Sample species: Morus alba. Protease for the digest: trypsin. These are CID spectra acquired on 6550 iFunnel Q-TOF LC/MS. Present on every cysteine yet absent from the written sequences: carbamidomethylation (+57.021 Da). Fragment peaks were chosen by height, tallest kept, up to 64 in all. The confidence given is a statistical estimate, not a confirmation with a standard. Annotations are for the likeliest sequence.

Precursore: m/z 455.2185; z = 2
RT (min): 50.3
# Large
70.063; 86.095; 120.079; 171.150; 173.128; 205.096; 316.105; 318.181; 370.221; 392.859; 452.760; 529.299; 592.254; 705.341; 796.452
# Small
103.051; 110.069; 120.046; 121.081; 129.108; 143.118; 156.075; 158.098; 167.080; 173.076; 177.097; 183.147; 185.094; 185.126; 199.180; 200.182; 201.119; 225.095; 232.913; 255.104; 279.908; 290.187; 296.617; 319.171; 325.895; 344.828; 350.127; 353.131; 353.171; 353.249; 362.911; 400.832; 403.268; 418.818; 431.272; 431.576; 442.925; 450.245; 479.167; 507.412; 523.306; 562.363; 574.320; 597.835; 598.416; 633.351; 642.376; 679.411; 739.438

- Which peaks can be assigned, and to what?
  {"y1": 156.08, "y2": 316.11, "y3": 479.17, "y4": 592.25, "y5": 705.34, "y5²⁺": 353.17, "b2": 205.10, "b3": 318.18, "b4": 431.27, "a3": 290.19, "a4": 403.27, "L/I immonium": 86.10, "H immonium": 110.07, "F immonium": 120.08, "F immonium+i": 121.08}

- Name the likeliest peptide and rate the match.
  FGILYCH
Certainty: 0.90